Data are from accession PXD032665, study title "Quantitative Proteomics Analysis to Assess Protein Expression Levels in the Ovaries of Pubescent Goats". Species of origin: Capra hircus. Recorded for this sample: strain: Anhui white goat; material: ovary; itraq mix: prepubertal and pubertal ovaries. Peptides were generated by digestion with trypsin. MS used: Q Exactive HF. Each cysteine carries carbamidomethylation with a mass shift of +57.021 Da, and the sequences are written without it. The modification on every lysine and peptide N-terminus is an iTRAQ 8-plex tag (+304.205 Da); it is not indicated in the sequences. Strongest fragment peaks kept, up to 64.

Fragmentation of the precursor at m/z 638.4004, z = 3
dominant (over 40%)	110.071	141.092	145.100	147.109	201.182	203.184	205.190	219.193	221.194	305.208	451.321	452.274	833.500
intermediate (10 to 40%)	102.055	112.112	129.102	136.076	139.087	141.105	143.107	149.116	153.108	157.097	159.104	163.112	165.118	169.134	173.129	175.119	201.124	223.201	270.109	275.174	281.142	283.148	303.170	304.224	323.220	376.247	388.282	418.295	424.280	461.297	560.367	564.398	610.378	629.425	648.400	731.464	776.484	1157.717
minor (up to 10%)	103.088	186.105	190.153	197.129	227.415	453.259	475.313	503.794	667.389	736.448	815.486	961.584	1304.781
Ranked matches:
* FPVKPGDLK, 99%
Molecular formula: C69[13C]21H149N20[15N]3O21 | Theoretical neutral mass: 1912.1914 Da | Precursor error: -6.3 ppm | Matched intensity: 20% | Bond coverage: 6 of 8 | Neutral mass: 1912.179 Da | Order not shown by the fragments: P2-V3, G6-D7
Annotation: b1+ at 452.274 | y5+ at 833.500 | y1+ at 451.321 | a1+ at 424.280 | y2+ at 564.398 | b3+ at 648.400 | y8++ at 731.464 | y4+ at 736.448 | y5-H2O+ at 815.486